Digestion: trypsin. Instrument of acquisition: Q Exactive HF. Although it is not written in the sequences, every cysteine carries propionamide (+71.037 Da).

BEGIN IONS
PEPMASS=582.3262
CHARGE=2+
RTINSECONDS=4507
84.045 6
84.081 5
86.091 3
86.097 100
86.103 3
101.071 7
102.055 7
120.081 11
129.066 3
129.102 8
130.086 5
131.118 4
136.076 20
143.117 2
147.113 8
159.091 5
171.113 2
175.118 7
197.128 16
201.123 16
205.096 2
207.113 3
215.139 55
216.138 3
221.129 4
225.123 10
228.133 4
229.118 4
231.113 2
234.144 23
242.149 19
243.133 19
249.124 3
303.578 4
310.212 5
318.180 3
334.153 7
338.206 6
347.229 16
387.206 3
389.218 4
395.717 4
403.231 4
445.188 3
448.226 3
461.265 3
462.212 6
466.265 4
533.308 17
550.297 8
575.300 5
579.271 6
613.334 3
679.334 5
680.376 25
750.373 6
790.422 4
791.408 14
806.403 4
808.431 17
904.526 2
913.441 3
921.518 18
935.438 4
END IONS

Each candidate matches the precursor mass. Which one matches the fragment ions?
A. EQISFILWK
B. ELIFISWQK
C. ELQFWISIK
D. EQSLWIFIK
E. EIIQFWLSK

It is E, EIIQFWLSK. Count the b and y ions that match: 1 for A, 5 for B, 5 for C, 1 for D and 9 for E.

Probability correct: 0.99
What each peak is: immonium E-H2O 84.045, immonium K-NH3 84.081, immonium L/I 86.097, immonium Q 101.071, a1 102.055, immonium F 120.081, y1-H2O 129.102, y1-NH3 130.086, y1 147.113, immonium W 159.091, int LS 201.123, a2 215.139, b2-H2O 225.123, y2 234.144, int IQ 242.149, b2 243.133, int FW 334.153, b3-H2O 338.206, y3 347.229, int IQF 389.218, y6-H2O 2+ 395.717, y7 2+ 461.265, int QFW 462.212, b4-H2O 466.265, y4 533.308, int IQFW 575.300, b5-H2O 613.334, y5 680.376, y6-H2O 790.422, y6-NH3 791.408, y6 808.431, y7 921.518
Another precursor seems to contribute: TFVQEDIYAEFVER (3+), giving y1 175.118, b2 249.124, y3 403.231, y4 550.297, y6 750.373, y7 913.441